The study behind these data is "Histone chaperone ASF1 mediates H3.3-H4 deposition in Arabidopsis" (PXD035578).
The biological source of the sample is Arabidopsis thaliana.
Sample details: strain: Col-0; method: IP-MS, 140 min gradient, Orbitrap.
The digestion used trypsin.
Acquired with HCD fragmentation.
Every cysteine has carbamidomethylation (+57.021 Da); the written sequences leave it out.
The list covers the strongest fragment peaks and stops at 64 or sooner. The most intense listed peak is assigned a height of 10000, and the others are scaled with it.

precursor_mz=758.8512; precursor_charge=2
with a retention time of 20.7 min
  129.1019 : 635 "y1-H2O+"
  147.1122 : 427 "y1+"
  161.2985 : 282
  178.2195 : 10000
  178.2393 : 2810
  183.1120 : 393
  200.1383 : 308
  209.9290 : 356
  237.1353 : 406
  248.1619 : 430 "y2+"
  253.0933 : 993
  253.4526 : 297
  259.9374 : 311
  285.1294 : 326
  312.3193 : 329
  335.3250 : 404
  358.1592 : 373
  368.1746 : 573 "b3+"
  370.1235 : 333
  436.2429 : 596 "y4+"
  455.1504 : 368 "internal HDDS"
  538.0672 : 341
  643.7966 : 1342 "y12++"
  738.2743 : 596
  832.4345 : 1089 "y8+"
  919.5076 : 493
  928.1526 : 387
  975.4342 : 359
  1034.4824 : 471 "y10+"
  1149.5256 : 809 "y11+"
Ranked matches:
1. MVHDDSPGEISTTK - 99%
Elemental formula: C62H101N17O25S; Measured neutral mass: 1515.688 Da